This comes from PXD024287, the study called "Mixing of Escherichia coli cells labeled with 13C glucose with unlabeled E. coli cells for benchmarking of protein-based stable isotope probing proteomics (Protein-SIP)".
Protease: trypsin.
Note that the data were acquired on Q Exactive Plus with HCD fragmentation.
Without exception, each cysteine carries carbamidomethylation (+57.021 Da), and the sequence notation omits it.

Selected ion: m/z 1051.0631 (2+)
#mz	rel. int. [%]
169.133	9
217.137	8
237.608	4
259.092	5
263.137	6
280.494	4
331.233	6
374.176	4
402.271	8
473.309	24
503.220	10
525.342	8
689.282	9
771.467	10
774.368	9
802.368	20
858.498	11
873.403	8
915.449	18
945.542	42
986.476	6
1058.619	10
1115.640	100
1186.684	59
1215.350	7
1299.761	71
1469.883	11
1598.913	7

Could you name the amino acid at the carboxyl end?
The residue is lysine (K).

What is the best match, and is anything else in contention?
LMEEEGILAGISSGAAVAAALK, 0.99

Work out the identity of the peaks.
217.137 (a2), 259.092 (internal-EE), 331.233 (y3), 374.176 (b3), 402.271 (y4), 473.309 (y5), 503.220 (b4), 689.282 (b6), 771.467 (y9), 774.368 (a7), 802.368 (b7), 858.498 (y10), 915.449 (b8), 945.542 (y11), 986.476 (b9), 1058.619 (y12), 1115.640 (y13), 1186.684 (y14), 1299.761 (y15), 1469.883 (y17), 1598.913 (y18)

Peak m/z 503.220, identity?
You are looking at b4 at m/z 503.220, which corresponds to the first 4 residues (LMEE), charge 1+.

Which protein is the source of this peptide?
Cysteine synthase A (cysK, P0ABK6), residues 262 to 283.